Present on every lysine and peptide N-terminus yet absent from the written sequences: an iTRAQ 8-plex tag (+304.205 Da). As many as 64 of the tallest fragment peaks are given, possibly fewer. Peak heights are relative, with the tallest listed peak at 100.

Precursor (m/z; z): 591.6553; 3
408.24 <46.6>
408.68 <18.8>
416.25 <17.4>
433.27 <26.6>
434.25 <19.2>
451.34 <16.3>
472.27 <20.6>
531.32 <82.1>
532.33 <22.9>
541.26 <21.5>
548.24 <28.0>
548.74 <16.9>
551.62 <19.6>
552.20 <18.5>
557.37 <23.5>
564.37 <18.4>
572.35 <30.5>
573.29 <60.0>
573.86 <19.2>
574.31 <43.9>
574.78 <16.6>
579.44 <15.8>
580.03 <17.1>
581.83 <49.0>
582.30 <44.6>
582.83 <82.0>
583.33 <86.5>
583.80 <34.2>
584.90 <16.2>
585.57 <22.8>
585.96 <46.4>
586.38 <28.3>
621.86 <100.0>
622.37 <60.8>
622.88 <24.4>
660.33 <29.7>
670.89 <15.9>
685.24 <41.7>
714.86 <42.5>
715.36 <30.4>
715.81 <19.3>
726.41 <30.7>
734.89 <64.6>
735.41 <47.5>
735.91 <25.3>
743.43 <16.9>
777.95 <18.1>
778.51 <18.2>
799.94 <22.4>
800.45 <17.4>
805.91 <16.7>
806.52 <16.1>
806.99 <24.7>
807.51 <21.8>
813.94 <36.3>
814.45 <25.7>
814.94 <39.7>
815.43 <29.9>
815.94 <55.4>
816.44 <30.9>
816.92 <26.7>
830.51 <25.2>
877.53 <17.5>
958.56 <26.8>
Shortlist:
#1 QRPEQGLEWIGR	confident
Mods: only the fixed ones; Formula: C71[13C]7H125N24[15N]O22; Share of listed intensity explained: 27%; Bond coverage: 7 of 11; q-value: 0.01; Neutral mass: 1771.944 Da; Residues whose order the peaks leave open: R2-E4, G6-L7, I10-G11
Annotation: 408.24 (b4^2), 433.27 (b1), 472.27 (b5^2), 531.32 (y4), 532.33 (y4+i), 557.37 (b7^2), 585.96 (precursor-H2O^3), 621.86 (b8^2), 660.33 (y5), 670.89 (y11^2), 714.86 (b9^2), 799.94 (b11^2), 815.43 (b4), 830.51 (y7), 958.56 (y8)

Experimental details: The sample derives from Mus musculus. Recorded for this sample: material: brain; treatment: in vivo formaldehyde crosslinking (transcardiac perfusion); extract: anti-PrP immunoprecipitation eluate (HuM-D18 Fab), tryptic peptides. The protein sample was treated with trypsin for digestion. Instrument = Orbitrap Fusion; fragmentation = CID. Low-resolution MS/MS; allow 0.5 m/z on fragment masses.